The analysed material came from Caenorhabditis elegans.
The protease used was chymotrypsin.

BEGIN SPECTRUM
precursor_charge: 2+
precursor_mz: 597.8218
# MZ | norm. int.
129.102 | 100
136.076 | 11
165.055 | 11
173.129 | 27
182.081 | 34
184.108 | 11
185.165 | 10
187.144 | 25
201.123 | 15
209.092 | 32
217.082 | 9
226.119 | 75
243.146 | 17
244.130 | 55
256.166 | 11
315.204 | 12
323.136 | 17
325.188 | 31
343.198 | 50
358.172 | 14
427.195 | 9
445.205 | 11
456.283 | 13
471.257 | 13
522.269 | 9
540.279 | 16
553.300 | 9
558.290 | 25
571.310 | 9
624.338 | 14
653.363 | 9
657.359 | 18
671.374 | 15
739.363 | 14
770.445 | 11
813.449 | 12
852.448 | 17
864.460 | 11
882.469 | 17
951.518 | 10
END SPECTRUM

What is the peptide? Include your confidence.
DKVIDNKSIY (0.99)

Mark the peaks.
b2-H2O (226.119), b2 (244.130), b3 (343.198), y1 (182.081), b3-H2O (325.188), int(SI-CO) (173.129), y7 (852.448), b8-H2O (882.469), int(NK) (243.146), int(SI) (201.123), y6 (739.363), int(DNK) (358.172), y5 (624.338), b4 (456.283), int(IDNK) (471.257), b7 (813.449), a3 (315.204), Y immonium (136.076), int(DNKS) (445.205), y8 (951.518), b5 (571.310), b5-H2O (553.300)

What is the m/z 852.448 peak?
m/z 852.448 is identified as y7, representing the last 7 residues (IDNKSIY), charge 1+.

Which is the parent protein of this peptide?
Polyadenylate-binding protein (Q17350), residues 128 to 137; the same sequence is also encoded elsewhere (other genes: 1).

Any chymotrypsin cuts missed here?
None.